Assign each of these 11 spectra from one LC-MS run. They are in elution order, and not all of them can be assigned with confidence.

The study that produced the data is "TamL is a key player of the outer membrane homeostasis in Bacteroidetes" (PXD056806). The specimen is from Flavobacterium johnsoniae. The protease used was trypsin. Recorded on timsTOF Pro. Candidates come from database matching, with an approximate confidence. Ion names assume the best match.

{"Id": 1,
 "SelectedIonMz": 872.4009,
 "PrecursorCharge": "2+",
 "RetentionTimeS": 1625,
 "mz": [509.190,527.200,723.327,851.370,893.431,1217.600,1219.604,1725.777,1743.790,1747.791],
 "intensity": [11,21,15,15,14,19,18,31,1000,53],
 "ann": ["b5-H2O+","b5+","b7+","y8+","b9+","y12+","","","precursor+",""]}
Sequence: HAASC[+57.0215]PVGLGVSC[+57.0215]SADR (confidence 0.60)

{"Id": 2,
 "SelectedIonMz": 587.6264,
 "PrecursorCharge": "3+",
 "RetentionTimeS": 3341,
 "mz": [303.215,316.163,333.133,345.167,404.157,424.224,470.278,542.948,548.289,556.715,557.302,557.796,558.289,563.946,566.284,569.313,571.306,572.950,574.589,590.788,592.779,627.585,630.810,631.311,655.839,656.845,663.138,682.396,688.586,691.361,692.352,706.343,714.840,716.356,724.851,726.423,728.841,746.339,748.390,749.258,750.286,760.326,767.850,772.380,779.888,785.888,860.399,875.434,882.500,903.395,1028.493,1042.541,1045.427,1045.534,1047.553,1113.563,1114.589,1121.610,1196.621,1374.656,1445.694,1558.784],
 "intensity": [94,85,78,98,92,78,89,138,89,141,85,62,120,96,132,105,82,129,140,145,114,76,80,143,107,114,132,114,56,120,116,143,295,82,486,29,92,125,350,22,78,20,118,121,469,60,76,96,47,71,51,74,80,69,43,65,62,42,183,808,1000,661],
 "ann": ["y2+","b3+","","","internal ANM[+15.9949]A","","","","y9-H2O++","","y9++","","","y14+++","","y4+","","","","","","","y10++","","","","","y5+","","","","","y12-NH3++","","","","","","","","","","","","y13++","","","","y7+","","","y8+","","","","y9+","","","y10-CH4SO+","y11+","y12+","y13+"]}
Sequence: AMLANM[+15.9949]AC[+57.0215]SLIEHKR (confidence 0.99)
Molecular formula: C72H125N23O22S3; Error: +2.4 ppm; Backbone bonds with an ion: 11 of 14; Protein's organism: Flavobacterium johnsoniae

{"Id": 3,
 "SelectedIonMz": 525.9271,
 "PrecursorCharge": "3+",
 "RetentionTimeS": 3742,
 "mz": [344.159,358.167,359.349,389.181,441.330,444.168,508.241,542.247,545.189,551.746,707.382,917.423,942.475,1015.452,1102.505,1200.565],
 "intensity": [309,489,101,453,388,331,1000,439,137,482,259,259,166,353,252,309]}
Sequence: no reliable match

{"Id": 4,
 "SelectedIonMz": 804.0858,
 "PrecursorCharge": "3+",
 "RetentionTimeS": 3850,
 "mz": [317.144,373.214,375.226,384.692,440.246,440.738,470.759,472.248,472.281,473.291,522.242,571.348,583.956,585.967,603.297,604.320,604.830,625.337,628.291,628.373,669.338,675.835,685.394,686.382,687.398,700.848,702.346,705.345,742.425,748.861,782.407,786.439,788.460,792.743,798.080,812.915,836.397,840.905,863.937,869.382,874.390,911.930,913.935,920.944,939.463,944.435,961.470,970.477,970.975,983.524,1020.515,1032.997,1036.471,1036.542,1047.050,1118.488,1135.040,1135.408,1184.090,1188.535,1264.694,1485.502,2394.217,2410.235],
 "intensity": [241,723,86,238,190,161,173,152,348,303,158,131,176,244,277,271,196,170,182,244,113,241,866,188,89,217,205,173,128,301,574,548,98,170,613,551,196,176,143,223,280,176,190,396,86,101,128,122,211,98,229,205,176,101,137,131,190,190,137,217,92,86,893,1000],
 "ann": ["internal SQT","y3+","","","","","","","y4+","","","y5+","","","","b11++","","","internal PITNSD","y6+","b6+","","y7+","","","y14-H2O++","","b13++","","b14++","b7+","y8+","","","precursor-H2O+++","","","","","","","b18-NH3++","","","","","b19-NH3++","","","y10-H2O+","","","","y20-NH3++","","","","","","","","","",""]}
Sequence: TGYPHLLPITNSDSQTGGVVPTR (confidence 0.99)
Molecular formula: C105H168N30O35; Error: +2.8 ppm; Backbone bonds with an ion: 11 of 22; Protein's organism: Flavobacterium johnsoniae

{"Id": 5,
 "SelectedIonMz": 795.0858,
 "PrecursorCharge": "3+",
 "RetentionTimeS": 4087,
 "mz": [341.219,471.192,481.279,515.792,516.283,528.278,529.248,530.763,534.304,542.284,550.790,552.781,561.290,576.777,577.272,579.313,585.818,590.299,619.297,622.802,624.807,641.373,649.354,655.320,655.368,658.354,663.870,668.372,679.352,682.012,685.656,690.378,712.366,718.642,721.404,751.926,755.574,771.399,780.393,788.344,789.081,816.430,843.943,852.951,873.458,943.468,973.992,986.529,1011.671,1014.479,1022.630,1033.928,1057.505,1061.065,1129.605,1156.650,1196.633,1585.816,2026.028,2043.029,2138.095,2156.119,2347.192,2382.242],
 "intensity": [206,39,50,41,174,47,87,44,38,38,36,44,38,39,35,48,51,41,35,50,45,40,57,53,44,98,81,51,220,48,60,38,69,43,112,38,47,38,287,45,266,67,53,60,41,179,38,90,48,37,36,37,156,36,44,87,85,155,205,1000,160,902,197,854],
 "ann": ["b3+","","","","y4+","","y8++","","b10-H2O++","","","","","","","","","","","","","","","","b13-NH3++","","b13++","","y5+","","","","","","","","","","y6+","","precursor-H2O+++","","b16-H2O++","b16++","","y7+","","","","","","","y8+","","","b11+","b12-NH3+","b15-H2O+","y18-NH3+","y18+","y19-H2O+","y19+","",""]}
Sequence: QVLPAYKEVGAGLNYTYNNLR (confidence 0.90)
Molecular formula: C108H167N29O32; Error: +1.0 ppm; Backbone bonds with an ion: 8 of 20

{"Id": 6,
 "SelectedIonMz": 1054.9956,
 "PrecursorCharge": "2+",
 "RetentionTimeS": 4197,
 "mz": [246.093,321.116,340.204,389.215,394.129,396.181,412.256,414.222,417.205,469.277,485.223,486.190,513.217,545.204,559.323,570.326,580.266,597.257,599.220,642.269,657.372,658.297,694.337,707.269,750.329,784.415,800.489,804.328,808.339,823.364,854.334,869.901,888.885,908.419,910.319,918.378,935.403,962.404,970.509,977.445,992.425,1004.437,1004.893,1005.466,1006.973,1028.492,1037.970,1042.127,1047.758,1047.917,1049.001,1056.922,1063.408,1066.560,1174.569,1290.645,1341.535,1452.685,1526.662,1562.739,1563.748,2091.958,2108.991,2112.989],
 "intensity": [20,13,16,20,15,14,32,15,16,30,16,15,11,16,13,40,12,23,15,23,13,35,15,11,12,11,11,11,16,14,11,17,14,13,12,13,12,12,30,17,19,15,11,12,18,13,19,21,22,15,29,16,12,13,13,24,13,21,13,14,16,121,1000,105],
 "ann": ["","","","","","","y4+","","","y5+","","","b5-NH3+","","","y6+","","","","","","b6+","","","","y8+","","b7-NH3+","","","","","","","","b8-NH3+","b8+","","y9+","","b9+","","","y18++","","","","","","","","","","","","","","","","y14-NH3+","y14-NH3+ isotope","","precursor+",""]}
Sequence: VGQMNQYNGFWDVTGPAPK (confidence 0.90)
Molecular formula: C95H137N25O28S; Error: -0.9 ppm; Backbone bonds with an ion: 9 of 18

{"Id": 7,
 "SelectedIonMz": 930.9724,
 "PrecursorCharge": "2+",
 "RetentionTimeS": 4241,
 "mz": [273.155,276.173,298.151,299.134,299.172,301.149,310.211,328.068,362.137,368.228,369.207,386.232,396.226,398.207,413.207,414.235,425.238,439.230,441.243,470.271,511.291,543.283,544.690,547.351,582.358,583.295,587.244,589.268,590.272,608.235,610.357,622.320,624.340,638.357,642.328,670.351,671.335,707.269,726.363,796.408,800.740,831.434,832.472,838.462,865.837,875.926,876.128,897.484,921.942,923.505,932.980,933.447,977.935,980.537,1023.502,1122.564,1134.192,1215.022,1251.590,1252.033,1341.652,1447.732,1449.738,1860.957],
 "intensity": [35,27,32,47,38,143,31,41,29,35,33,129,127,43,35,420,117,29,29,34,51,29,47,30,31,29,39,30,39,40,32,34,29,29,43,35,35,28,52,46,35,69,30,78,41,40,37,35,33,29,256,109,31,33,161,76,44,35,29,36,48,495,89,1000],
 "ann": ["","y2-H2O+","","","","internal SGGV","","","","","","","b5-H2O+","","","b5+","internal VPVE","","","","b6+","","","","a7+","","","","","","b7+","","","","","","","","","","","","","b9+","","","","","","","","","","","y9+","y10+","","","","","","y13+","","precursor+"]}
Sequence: LSGGVPVEVPTSVETDFK (confidence 0.90)
Molecular formula: C83H133N19O29; Error: -11.5 ppm; Backbone bonds with an ion: 5 of 17

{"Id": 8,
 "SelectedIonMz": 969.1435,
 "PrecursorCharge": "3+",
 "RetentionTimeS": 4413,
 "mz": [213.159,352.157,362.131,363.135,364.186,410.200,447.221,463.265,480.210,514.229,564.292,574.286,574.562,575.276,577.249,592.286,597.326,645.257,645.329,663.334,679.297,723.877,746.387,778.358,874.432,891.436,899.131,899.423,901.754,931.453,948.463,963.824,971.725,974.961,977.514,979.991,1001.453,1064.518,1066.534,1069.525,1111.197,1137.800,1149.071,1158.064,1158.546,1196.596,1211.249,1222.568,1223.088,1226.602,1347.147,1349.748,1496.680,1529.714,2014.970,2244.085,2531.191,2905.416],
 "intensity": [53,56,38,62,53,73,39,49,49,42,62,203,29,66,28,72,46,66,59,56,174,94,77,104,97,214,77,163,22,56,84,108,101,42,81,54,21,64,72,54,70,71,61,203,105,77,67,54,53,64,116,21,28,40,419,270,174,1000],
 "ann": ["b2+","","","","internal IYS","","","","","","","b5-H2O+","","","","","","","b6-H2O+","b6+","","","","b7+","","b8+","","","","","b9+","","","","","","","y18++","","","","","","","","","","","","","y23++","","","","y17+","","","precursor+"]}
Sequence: VIYSEADLGPQTYYVDKQDIMMGLR (confidence 0.60)

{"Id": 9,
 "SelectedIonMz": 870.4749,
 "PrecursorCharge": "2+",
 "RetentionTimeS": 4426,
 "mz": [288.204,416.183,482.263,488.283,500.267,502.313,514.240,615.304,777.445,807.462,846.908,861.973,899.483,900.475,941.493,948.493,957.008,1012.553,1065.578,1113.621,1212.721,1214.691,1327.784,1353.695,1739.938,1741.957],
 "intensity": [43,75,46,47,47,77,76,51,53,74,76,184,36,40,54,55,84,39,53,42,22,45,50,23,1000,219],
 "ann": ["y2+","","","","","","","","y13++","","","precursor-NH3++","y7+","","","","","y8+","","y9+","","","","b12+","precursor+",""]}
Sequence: EGIDIVTINHFNVLR (confidence 0.90)
Molecular formula: C78H126N22O23; Error: -0.8 ppm; Backbone bonds with an ion: 6 of 14

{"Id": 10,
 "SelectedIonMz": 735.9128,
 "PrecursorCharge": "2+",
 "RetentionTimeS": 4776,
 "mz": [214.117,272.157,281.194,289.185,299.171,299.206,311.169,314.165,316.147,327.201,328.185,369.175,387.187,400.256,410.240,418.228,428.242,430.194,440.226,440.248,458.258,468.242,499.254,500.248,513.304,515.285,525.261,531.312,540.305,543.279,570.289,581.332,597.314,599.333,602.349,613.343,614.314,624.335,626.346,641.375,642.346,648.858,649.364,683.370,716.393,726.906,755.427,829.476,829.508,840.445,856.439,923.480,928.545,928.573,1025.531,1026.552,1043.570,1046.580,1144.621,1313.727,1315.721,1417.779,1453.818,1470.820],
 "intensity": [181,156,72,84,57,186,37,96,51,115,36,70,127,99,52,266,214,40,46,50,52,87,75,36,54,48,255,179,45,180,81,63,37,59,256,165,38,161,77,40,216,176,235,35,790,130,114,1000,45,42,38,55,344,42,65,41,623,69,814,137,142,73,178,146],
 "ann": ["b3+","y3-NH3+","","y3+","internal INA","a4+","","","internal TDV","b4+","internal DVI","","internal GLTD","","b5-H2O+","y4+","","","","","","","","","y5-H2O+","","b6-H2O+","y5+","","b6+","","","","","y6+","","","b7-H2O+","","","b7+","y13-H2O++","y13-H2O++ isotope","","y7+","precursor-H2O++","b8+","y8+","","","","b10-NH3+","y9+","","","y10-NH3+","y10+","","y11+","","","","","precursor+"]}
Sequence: GVGLTDVINAIEAAK (confidence 0.99)
Molecular formula: C64H111N17O22; Error: +1.4 ppm; Backbone bonds with an ion: 10 of 14

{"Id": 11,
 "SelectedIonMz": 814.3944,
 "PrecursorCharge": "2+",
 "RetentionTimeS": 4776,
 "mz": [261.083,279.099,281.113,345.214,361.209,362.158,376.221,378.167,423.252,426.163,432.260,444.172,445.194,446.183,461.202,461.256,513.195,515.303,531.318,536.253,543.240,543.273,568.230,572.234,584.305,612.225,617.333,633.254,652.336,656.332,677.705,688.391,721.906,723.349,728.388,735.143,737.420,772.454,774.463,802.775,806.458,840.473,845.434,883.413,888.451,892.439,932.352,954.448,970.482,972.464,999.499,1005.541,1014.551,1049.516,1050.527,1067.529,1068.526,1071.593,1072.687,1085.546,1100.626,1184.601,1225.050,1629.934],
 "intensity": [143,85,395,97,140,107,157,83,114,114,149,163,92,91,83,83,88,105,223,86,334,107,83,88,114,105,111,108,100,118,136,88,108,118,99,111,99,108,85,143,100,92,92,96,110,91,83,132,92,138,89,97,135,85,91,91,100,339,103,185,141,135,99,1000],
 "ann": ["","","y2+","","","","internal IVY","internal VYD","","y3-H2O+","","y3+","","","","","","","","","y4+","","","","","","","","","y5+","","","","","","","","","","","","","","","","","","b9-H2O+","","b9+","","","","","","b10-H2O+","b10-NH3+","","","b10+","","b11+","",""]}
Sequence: TLSDNNVEVIVYDF (confidence 0.90)
Molecular formula: C73H110N16O26; Error: -2.1 ppm; Backbone bonds with an ion: 4 of 13; Protein's organism: Flavobacterium johnsoniae